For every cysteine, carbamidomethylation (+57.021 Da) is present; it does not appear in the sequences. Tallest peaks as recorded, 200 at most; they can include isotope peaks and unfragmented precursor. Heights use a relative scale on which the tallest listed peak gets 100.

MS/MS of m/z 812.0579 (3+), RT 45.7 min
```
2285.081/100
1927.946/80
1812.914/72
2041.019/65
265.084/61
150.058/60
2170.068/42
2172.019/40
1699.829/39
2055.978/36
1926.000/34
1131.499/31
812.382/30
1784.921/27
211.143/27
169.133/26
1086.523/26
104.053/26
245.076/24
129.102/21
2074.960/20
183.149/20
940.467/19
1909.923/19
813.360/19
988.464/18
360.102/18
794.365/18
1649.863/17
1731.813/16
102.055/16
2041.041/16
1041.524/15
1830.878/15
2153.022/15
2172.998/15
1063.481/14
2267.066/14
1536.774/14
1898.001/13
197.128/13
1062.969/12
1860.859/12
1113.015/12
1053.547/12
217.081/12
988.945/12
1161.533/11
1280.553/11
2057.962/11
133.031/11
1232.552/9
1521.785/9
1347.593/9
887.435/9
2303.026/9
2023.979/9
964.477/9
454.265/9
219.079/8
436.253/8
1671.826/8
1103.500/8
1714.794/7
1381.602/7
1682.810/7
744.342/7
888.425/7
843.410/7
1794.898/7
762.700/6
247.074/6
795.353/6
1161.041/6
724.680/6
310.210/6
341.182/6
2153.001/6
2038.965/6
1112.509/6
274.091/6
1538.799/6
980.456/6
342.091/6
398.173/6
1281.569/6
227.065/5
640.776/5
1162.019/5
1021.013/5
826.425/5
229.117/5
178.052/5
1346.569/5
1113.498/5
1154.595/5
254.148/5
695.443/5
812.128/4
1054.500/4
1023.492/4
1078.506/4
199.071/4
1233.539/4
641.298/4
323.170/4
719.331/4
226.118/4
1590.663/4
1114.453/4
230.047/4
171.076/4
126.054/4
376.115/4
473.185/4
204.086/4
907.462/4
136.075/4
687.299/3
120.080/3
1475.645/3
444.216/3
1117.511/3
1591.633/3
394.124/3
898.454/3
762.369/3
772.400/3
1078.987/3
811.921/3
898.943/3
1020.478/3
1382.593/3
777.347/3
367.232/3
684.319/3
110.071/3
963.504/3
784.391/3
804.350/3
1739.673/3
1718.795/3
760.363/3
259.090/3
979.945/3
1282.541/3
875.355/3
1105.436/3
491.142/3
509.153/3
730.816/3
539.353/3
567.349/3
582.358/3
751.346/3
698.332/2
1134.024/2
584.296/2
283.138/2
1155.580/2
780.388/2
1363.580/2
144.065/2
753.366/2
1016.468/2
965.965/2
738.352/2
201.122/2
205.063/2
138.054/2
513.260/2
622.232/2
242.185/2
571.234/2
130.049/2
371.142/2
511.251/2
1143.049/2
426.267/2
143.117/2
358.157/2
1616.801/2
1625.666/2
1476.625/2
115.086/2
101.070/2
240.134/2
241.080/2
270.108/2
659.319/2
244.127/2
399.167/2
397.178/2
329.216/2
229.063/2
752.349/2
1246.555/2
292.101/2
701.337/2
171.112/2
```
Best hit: IPVGSLKNEDTPNRQYLDEDM
Match probability: 0.99
Runners-up: none
Elemental formula: C103H164N28O38S
Theoretical neutral mass: 2433.1482 Da
Error: +1.5 ppm
Share of listed intensity explained: 48%
Bond coverage: 17 of 20
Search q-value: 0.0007
Species: Mus musculus
Order taken from the database: E9-D10, P12-R14
Peak labels:
imm. Q	101.070
imm. E	102.055
imm. M	104.053
imm. Y	136.075
y1	150.058
int. PV-28	169.133
a2	183.149
int. PV	197.128
int. DT-18	199.071
int. SL	201.122
b2	211.143
int. DT	217.081
int. VGS-18	226.118
int. ED-18	227.065
int. LD	229.117
int. LK	242.185
int. VGS	244.127
int. ED	245.076
y2-18	247.074
int. PVG	254.148
y2	265.084
b3	310.210
int. SLK	329.216
int. PVGS	341.182
int. DED-18	342.091
int. LDE	358.157
int. DED	360.102
b4	367.232
y3-18	376.115
y3	394.124
a5	426.267
b5-18	436.253
b5	454.265
int. LDED	473.185
y4-18	491.142
y4	509.153
a6	539.353
b6	567.349
int. PVGSLK	582.358
y5	622.232
y10^2	640.776
int. PNRQY	659.319
b7	695.443
b16-17^2	898.454
b17^2	963.504
b18^2	1021.013
b10	1053.547
y18^2	1062.969
y19-18^2	1103.500
y19^2	1112.509
y19^2 isotope	1113.015
b20^2	1143.049
b11	1154.595
y20^2	1161.041
y20^2 isotope	1161.533
y10	1280.553
y11-18	1363.580
y11	1381.602
b14	1521.785
y13	1625.666
b15	1649.863
a16	1784.921
b16-18	1794.898
b16	1812.914
a17	1898.001
b17	1926.000
b18-17	2023.979
b18	2041.041
b19-17	2153.022
b19	2170.068
b20-18	2267.066
b20	2285.081
y20-18	2303.026

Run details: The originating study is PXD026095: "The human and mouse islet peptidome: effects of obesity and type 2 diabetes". Organisms in this study: Homo sapiens and Mus musculus. Digestion protocol: none (no protease). Instrument: Q Exactive.